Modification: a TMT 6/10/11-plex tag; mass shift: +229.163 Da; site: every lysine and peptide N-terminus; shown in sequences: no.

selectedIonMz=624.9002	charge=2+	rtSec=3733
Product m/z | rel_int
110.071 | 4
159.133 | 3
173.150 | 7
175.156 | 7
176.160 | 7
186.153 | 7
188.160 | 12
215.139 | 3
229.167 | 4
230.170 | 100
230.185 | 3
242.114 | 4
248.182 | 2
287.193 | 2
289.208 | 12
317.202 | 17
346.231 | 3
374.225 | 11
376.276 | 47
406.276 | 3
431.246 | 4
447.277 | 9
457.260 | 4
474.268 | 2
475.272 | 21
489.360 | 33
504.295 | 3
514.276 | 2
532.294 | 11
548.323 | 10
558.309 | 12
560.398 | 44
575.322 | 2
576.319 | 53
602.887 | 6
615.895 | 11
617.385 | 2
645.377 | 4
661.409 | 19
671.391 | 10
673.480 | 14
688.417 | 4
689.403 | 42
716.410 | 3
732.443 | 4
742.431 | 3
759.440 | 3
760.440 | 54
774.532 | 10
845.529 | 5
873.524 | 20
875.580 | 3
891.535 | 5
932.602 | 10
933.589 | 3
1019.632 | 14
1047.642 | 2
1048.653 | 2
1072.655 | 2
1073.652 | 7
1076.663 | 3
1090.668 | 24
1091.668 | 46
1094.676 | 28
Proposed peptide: SGTTIALK
Reliability: confident, 99%
Formula: C50[13C]8H103N11[15N]2O16; Calculated monoisotopic mass: 1247.7855 Da; Bonds covered: 7 of 7; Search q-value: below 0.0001; Protein: Protein diaphanous homolog 1 (DIAPH1, O60610); Position in protein: 304-311; Observed mass: 1247.786 Da; Residues the ladder does not order: none
Peak labels:
215.139  TI internal
230.170  whole tag
289.208  a1
317.202  b1
346.231  a2
374.225  b2
376.276  y1
447.277  a3
457.260  b3-H2O
475.272  b3
489.360  y2
548.323  a4
558.309  b4-H2O
560.398  y3
576.319  b4
615.895  p-H2O²⁺
661.409  a5
671.391  b5-H2O
673.480  y4
689.403  b5
732.443  a6
742.431  b6-H2O
760.440  b6
774.532  y5
845.529  a7
873.524  b7
875.580  y6
932.602  y7

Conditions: Source organism: Homo sapiens. Sample details: strain: HUDEP2; material: cells; mixed conditions: wild type and HBB knockout. The protease used was trypsin. How were the spectra acquired? On LTQ Orbitrap, using HCD.